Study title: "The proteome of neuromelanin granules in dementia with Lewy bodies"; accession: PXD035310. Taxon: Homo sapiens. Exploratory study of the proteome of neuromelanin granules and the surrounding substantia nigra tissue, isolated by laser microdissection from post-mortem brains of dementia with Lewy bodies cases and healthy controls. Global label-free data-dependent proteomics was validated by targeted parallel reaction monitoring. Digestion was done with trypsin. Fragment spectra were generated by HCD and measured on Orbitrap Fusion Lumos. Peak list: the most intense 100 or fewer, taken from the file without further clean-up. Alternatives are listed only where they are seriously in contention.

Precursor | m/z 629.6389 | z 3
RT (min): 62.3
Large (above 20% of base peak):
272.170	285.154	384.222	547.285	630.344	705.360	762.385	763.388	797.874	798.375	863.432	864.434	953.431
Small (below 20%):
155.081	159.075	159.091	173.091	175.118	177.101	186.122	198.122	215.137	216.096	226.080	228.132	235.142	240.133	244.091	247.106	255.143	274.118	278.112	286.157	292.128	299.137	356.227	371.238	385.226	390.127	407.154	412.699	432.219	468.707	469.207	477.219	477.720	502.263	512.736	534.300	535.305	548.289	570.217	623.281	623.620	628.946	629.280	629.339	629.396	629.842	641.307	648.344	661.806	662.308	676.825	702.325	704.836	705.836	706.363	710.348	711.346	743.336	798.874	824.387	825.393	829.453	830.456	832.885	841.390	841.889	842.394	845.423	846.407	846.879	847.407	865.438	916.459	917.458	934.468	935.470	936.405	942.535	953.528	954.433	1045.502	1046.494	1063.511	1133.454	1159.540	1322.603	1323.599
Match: (+57.02)-INVYYNEATGGNYVPR
Match probability: 75%
Ions assigned: 863.432 [y8] | 762.385 [y7] | 384.222 [b3] | 272.170 [y2] | 547.285 [b4] | 285.154 [b2] | 953.431 [b7] | 864.434 [y8 isotope] | 705.360 [y6] | 763.388 [y7 isotope] | 934.468 [y9] | 824.387 [b6] | 534.300 [y4] | 710.348 [b5] | 648.344 [y5] | 954.433 [b7 isotope] | 371.238 [y3] | 916.459 [y9-H2O] | 244.091 [int. NE] | 1159.540 [y11-H2O] | 385.226 [b3 isotope] | 865.438 [y8 2nd isotope] | 548.289 [b4 isotope] | 743.336 [y13-H2O^2+] | 846.407 [y8-NH3] | 935.470 [y9 isotope] | 175.118 [y1] | 917.458 [y9-H2O isotope] | 825.393 [b6 isotope] | 706.363 [y6 isotope] | 845.423 [y8-H2O] | 1045.502 [y10-H2O] | 278.112 [int. YN] | 661.806 [y12-H2O^2+] | 711.346 [b5 isotope] | 1063.511 [y10] | 1323.599 [y12-NH3] | 432.219 [y8^2+] | 286.157 [b2 isotope] | 226.080 [int. NE-H2O] | 936.405 [b7-NH3] | 570.217 [int. YYNE] | 662.308 [y12-H2O^2+ isotope] | 216.096 [int. TGG] | 1322.603 [y12-H2O] | 255.143 [y2-NH3] | 173.091 [int. AT] | 407.154 [int. YNE] | 535.305 [y4 isotope] | 155.081 [int. AT-H2O] | 186.122 [y3^2+] | 847.407 [y8-NH3 isotope] | 356.227 [a3] | 159.075 [int. TG]